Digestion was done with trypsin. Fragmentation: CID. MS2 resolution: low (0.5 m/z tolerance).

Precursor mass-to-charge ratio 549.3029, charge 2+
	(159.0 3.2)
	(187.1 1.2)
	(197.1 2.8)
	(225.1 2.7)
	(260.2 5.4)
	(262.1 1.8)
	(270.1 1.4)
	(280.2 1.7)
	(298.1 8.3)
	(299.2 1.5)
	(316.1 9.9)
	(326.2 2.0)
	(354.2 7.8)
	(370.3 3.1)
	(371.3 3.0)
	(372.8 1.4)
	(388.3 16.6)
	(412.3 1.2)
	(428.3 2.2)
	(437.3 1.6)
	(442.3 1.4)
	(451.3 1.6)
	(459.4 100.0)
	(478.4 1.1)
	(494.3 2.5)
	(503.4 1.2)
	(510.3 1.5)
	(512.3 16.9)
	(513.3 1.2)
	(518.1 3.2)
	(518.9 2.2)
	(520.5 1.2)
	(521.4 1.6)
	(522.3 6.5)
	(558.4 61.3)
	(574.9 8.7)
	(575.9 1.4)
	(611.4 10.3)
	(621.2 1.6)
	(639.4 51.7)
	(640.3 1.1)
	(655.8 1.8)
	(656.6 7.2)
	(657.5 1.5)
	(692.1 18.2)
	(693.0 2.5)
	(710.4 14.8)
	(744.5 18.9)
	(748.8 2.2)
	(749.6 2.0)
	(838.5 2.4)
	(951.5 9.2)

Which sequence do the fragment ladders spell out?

Precursor: m/z 549.3029; charge: 2+; neutral mass: 1096.591 Da.

Reading from the C-terminal end, the y series starts at water plus a proton (19.018):
y2 260.2: +241.2 = a gap that may be K/Q + L/I (this step gives no order)
y3 388.3: +128.1 = K/Q
y4 459.4: +71.1 = A
y5 558.4: +99.0 = V
y6 744.5: +186.1 = W
The last y ion falls 353.1 short of MH+, which corresponds to a stretch that the mass alone does not identify

With a proton (1.007) as the starting point, the b ladder from the N-terminus reads:
b2 225.1: +224.1 = a gap that may be H + S (this step gives no order)
b3 354.2: +129.1 = E
b5 639.4: +285.2 = a gap that may be E + R, or V + W (this step gives no order)
b6 710.4: +71.0 = A
b7 838.5: +128.1 = K/Q
b8 951.5: +113.0 = L/I
MH+ less water exceeds the last b ion by 128.1, corresponding to K/Q

These steps get as far as <gap 224.1>EWVA(K/Q)L(K/Q), leaving the gaps open. Mass does not tell L from I, so L stands for either.

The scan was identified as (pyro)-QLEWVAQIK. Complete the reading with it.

224.1 Da is (pyro)-QL, whose residues add up to 224.116.
The whole peptide comes to 1096.592 Da, against 1096.591 measured.

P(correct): 0.99
Peak annotations: immonium W (159.0), a2 (197.1), b2 (225.1), y2 (260.2), b3 (354.2), y3-H2O (370.3), y3 (388.3), y7-H2O^2 (428.3), y4 (459.4), a4 (512.3), b4-H2O (522.3), y5 (558.4), a5 (611.4), b5 (639.4), b5 isotope (640.3), b6 (710.4), y6 (744.5), b7 (838.5), b8 (951.5)